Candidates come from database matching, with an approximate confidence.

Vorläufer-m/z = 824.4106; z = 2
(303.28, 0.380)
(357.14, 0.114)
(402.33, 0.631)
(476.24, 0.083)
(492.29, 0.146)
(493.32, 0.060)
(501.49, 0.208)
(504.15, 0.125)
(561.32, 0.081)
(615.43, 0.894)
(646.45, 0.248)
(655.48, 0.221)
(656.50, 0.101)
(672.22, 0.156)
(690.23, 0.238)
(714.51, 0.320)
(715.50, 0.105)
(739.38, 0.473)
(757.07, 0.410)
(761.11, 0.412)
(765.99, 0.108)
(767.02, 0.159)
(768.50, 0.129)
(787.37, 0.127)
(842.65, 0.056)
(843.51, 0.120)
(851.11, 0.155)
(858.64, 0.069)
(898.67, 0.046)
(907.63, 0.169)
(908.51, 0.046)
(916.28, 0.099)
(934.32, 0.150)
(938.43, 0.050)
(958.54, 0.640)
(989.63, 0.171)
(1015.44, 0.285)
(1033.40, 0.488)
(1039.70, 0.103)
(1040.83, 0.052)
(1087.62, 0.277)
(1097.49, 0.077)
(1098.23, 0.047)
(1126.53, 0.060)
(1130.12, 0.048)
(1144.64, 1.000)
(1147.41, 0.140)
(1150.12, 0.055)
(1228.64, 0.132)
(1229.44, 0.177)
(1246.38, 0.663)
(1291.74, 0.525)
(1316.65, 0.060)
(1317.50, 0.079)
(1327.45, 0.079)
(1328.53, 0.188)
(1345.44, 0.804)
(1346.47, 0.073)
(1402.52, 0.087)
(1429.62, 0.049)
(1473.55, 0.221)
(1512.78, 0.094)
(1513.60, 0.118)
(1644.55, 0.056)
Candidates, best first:
1. GLWFGEDEVNVVGAR (confident)
Molecular formula: C74H110N20O23
Calculated monoisotopic mass: 1646.8053 Da
Precursor mass error: +0.8 ppm
Matched intensity: 53%
Cleavages seen: 11 of 14
Protein: DNA topoisomerase 4 subunit A (parC, Q45066)
Precursor neutral mass: 1646.807 Da
Cleavage: one end was not made by the enzyme
Stretches of unproven order: G1-L2, G13-R15
Annotated peaks:
mz,ion
303.28,y3
402.33,y4
501.49,y5
615.43,y6
714.51,y7
843.51,y8
958.54,y9
1087.62,y10
1144.64,y11
1291.74,y12
646.45,y12^2
739.38,y13^2
357.14,b3
561.32,b5
934.32,b8
1033.40,b9
1126.53,y11-H2O
787.37,b7-H2O
1015.44,b9-H2O
1228.64,b11-H2O
476.24,a4
715.50,y7 13C

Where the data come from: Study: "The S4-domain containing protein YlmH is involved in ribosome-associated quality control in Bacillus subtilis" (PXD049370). Derived from Bacillus subtilis subsp. subtilis str. 168. The sample: strain: 168; material: cells; medium: LB; extract: anti-FLAG affinity pull-down, in-gel tryptic digest. Enzyme: trypsin. The instrument in this experiment was Q Exactive Plus. Fragments were measured at unit resolution, so match them within 0.5 m/z.